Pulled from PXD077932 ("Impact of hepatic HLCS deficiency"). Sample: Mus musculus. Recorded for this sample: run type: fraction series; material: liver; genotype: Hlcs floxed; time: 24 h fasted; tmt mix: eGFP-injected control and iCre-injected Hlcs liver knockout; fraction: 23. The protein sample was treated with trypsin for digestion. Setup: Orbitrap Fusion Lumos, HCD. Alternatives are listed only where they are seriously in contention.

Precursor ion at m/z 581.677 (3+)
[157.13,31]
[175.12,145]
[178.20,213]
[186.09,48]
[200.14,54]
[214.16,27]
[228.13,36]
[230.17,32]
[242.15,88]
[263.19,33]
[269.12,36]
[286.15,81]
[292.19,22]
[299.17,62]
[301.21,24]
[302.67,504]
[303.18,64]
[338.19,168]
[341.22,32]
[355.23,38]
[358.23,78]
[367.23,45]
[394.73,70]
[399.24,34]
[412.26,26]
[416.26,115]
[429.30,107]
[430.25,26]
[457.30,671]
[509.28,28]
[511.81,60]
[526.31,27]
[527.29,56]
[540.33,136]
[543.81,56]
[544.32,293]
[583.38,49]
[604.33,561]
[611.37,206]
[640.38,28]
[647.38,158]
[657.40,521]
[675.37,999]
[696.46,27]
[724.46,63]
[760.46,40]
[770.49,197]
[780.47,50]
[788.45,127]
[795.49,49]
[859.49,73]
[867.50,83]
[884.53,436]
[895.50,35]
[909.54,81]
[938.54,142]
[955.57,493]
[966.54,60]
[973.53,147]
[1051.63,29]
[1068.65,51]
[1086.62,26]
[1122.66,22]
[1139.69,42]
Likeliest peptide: (tmt)-AGVM(ox)ALANLLQIQR
Confidence: confident
Lower-ranked matches: none close
Share of listed intensity explained: 82% | Order taken from the database: none
Labelled peaks:
[157.13,31] (n/a)
[175.12,145] (y1)
[178.20,213] (n/a)
[186.09,48] (internal-AN)
[200.14,54] (internal-NL-CO)
[214.16,27] (internal-LQ-CO)
[228.13,36] (internal-NL)
[230.17,32] (whole tag)
[242.15,88] (internal-LQ)
[263.19,33] (n/a)
[269.12,36] (n/a)
[286.15,81] (y2-NH3)
[292.19,22] (n/a)
[299.17,62] (internal-LAN)
[301.21,24] (b1)
[302.67,504] (n/a)
[303.18,64] (y2)
[338.19,168] (n/a)
[341.22,32] (internal-NLL)
[355.23,38] (internal-LLQ)
[358.23,78] (b2)
[367.23,45] (n/a)
[394.73,70] (n/a)
[399.24,34] (y3-NH3)
[412.26,26] (internal-LANL)
[416.26,115] (y3)
[429.30,107] (a3)
[430.25,26] (n/a)
[457.30,671] (b3)
[509.28,28] (n/a)
[511.81,60] (n/a)
[526.31,27] (y4-H2O)
[527.29,56] (y4-NH3)
[540.33,136] (b4-CH4SO)
[543.81,56] (n/a)
[544.32,293] (y4)
[583.38,49] (n/a)
[604.33,561] (b4)
[611.37,206] (b5-CH4SO)
[640.38,28] (y5-NH3)
[647.38,158] (a5)
[657.40,521] (y5)
[675.37,999] (b5)
[696.46,27] (n/a)
[724.46,63] (b6-CH4SO)
[760.46,40] (a6)
[770.49,197] (y6)
[780.47,50] (n/a)
[788.45,127] (b6)
[795.49,49] (b7-CH4SO)
[859.49,73] (b7)
[867.50,83] (y7-NH3)
[884.53,436] (y7)
[895.50,35] (n/a)
[909.54,81] (b8-CH4SO)
[938.54,142] (y8-NH3)
[955.57,493] (y8)
[966.54,60] (n/a)
[973.53,147] (b8)
[1051.63,29] (y9-NH3)
[1068.65,51] (y9)
[1086.62,26] (b9)
[1122.66,22] (y10-NH3)
[1139.69,42] (y10)